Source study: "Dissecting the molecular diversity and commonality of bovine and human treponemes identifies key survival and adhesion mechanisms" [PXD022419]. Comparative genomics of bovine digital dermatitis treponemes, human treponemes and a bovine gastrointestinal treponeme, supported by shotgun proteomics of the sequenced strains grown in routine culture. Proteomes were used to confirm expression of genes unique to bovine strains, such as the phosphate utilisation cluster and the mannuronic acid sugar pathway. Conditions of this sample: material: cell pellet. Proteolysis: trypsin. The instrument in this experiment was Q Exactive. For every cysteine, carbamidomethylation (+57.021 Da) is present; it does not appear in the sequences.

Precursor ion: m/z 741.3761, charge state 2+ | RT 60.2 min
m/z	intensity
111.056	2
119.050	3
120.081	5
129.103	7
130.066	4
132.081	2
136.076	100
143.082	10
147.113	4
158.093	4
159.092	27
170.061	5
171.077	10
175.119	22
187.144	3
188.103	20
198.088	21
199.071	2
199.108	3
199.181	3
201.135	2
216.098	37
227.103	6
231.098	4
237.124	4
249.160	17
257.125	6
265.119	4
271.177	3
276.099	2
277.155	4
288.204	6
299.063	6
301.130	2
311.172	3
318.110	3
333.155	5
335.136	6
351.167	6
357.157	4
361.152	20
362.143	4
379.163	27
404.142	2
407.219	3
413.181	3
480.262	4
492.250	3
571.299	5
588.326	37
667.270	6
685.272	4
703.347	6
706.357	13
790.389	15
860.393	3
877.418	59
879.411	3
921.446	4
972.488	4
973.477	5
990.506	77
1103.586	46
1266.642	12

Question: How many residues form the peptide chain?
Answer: It has 12 residues.

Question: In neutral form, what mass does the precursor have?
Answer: 1480.738 Da, obtained as 2 × (m/z − 1.00728).

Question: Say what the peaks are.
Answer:
- Imm-Y, 136.076
- y1-NH3, 158.093
- Imm-W, 159.092
- y1, 175.119
- a2, 188.103
- b2-H2O, 198.088
- b2-NH3, 199.071
- b2, 216.098
- internal TY-CO, 237.124
- internal YI-CO, 249.160
- internal TY, 265.119
- y2-NH3, 271.177
- internal YI, 277.155
- y2, 288.204
- internal NW, 301.130
- a3, 351.167
- b3-H2O, 361.152
- b3, 379.163
- internal SSDN, 404.142
- b4, 492.250
- y4-NH3, 571.299
- y4, 588.326
- y5, 703.347
- y6, 790.389
- y7-NH3, 860.393
- y7, 877.418
- y8-H2O, 972.488
- y8-NH3, 973.477
- y8, 990.506
- y9, 1103.586
- y10, 1266.642

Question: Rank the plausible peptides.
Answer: NTYILSSDNWLR, almost certain

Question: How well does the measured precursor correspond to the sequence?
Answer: The calculated value is m/z 741.3728, and the resulting error is +4.5 ppm.

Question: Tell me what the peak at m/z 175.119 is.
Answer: The peak at m/z 175.119 is y1: the last residue (R), charge 1+.

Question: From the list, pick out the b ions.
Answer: b2, b3 and b4.